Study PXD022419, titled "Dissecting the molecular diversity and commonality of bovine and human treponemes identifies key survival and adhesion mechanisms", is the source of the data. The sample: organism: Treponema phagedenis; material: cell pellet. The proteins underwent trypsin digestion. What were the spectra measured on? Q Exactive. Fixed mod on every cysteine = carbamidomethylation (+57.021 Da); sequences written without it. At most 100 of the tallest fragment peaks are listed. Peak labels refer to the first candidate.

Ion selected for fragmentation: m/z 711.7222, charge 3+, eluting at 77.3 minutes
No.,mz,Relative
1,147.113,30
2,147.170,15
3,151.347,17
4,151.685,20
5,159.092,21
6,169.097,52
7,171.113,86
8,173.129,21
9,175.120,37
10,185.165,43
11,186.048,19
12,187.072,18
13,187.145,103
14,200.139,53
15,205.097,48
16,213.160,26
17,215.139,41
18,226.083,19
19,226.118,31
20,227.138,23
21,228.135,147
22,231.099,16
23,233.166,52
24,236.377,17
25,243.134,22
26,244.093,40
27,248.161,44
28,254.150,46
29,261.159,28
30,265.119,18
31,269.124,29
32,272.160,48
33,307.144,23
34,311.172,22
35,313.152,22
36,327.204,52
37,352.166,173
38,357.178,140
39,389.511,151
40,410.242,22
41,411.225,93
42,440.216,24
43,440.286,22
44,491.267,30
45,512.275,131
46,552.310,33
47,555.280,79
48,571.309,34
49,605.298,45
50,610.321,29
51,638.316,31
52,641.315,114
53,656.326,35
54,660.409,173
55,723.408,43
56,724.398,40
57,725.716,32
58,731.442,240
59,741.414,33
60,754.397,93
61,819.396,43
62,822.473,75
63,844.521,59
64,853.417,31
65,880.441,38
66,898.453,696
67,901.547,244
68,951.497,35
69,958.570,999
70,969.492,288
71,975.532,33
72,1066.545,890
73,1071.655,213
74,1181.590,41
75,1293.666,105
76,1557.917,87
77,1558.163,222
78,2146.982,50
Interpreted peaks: y1 = 147.11; PA internal = 169.10; b2 = 171.11; LV-28 internal = 185.17; LT-28 internal = 187.15; NL-28 internal = 200.14; LV internal = 213.16; LT internal = 215.14; EN-18 internal = 226.08; PAG internal = 226.12; NL internal = 228.14; ET internal = 231.10; LE internal = 243.13; EN internal = 244.09; y2 = 248.16; b3-18 = 254.15; TY internal = 265.12; b3 = 272.16; PAGS internal = 313.15; NLV internal = 327.20; LEN internal = 357.18; y3 = 411.23; NLVL internal = 440.29; y4 = 512.28; PAGSLE internal = 555.28; b6-18 = 610.32; y5 = 641.32; b7-18 = 723.41; b7 = 741.41; y6 = 754.40; b8-18 = 822.47; y8-18 = 880.44; y8 = 898.45; y9 = 969.49; y10 = 1066.55; y12 = 1293.67
Assignment: GLTLENLVLNPAGSLETYTK (very strong, 99%)
PTMs: none
Chemical formula: C95H157N23O32
Precursor error: +3.9 ppm
Matched intensity: 52%
Bonds covered: 13 of 19
Protein match: Uncharacterized protein (FUT82_00250, A0A0B7H3D7)
Location: 206-225
Observed mass: 2132.145 Da
Residues whose order the peaks leave open: G1-L2, L4-L7, L9-N10, G13-S14